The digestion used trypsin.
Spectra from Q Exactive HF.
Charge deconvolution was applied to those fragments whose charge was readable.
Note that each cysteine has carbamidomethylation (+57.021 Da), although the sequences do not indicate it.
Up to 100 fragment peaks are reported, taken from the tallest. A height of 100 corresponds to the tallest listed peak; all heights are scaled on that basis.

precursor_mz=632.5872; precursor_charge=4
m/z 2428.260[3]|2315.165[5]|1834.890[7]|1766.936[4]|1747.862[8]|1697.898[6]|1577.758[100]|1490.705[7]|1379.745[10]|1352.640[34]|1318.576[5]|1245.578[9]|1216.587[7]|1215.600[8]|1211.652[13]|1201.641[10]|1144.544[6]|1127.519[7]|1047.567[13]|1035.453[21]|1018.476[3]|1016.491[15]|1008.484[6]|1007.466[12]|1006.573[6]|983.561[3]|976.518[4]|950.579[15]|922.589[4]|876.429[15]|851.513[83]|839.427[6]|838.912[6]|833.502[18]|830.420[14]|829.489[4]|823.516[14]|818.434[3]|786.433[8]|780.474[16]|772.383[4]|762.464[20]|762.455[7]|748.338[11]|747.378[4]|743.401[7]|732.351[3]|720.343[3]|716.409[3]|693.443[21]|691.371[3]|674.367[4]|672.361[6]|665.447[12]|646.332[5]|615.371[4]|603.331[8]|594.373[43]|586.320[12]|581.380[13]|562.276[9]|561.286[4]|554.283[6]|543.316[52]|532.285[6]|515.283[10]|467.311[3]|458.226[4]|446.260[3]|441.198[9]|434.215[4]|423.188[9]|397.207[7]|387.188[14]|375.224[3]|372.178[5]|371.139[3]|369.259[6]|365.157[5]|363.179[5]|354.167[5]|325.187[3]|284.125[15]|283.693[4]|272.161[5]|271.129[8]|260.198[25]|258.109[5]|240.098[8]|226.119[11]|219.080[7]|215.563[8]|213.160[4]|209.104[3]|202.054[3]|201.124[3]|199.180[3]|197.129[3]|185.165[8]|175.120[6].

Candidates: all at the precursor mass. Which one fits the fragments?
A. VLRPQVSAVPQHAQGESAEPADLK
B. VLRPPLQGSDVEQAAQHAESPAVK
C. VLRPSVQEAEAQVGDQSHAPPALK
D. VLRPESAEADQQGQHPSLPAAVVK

Option A. b and y ions matched in the spectrum: 26 for A, 5 for B, 10 for C and 5 for D.

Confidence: confident, 99%
Peak labels: 185.165: a2, 197.129: internal VP, 209.104: internal HA, 213.160: b2, 226.119: internal PQ, 260.198: y2, 272.161: y5^2, 284.125: internal PAD, 325.187: internal PQV, 363.179: internal PQH, 369.259: b3, 375.224: y3, 397.207: internal PADL, 434.215: internal PQHA, 446.260: y4, 543.316: y5, 562.276: internal PQHAQ, 594.373: b5, 665.447: a6, 672.361: y6, 693.443: b6, 732.351: y14-NH3^2, 743.401: y7, 762.464: b7-H2O, 780.474: b7, 823.516: a8, 830.420: y8, 833.502: b8-H2O, 838.912: y16^2, 851.513: b8, 922.589: a9, 950.579: b9, 1016.491: y10, 1127.519: y11-NH3, 1144.544: y11, 1215.600: y12, 1352.640: y13, 1577.758: y15, 1697.898: b16, 1747.862: y17, 1766.936: b17-H2O, 1834.890: y18, 2315.165: y22, 2428.260: y23